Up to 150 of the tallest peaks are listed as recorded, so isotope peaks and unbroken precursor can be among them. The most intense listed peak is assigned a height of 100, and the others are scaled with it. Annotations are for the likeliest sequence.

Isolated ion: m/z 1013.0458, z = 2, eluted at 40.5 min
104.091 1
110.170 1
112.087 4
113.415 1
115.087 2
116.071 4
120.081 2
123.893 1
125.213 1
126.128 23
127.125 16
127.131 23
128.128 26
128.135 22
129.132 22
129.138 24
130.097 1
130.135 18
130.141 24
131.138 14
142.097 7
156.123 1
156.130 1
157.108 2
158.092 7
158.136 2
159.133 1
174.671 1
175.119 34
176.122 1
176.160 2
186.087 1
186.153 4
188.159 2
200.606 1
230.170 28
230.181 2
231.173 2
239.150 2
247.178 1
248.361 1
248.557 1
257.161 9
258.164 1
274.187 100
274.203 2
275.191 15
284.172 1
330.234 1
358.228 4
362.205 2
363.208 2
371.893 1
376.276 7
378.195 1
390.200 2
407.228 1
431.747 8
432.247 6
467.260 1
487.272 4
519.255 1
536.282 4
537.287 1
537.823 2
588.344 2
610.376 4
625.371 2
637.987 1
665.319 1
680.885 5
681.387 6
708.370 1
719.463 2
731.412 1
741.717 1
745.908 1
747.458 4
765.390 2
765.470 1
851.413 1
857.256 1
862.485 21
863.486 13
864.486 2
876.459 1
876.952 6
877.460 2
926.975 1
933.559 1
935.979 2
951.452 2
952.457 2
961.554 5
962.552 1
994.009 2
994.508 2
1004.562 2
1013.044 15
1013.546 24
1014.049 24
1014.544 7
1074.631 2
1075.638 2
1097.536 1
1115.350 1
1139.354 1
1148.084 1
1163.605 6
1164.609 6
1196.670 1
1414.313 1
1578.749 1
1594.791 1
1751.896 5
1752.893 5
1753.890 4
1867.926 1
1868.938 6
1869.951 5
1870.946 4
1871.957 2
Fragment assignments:
175.119,y1
274.187,y2
536.282,y4
665.319,y5
951.452,y8
1163.605,y10
390.200,b1
747.458,b2
862.485,b3
961.554,b4
1074.631,b5
588.344,b6++
680.885,b8++
1751.896,b11
876.459,b11++
157.108,y1-H2O
158.092,y1-NH3
257.161,y2-NH3
519.255,y4-NH3
362.205,a1
719.463,a2
933.559,a4
1013.044,precursor++
186.087,internal-GQ
112.087,imm R-NH3
120.081,imm F
230.170,tag ion
126.128,tag reporter
127.125,tag reporter
127.131,tag reporter
128.128,tag reporter
128.135,tag reporter
129.132,tag reporter
129.138,tag reporter
130.135,tag reporter
130.141,tag reporter
131.138,tag reporter
176.122,y1 isotope
231.173,tag ion isotope
258.164,y2-NH3 isotope
275.191,y2 isotope
537.287,y4 isotope
681.387,b8++ isotope
863.486,b3 isotope
864.486,b3 2nd isotope
952.457,y8 isotope
962.552,b4 isotope
1013.546,precursor++ isotope
1014.049,precursor++ 2nd isotope
1014.544,precursor++ 3rd isotope
1075.638,b5 isotope
1164.609,y10 isotope
1752.893,b11 isotope
1753.890,b11 2nd isotope
Top candidate: (+229.16)-C(+57.02)K(+229.16)DVLTGQEFDVR
Confidence: 99%
Modified residues: a TMT 6/10/11-plex tag on the N-terminus, carbamidomethylation on C1 and a TMT 6/10/11-plex tag on K2; Matched intensity: 80%; Backbone bonds with an ion: 10 of 12; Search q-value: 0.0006; Protein match: Glycerol-3-phosphate dehydrogenase, mitochondrial (Gpd2, Q64521); Organism: Mus musculus; Precursor neutral mass: 2024.077 Da

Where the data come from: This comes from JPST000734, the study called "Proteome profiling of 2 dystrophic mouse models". This one is from Mus musculus. Recorded for this sample: strain: C57BL/6 background; material: tibialis anterior muscle; health: mixed: healthy and Duchenne muscular dystrophy models; multiplexed genotypes: wild type, mdx, mdx52 (3 mice each); fraction: IEF fraction 53. The proteins underwent trypsin digestion. Instrument used: Q Exactive. Fragmentation used: HCD.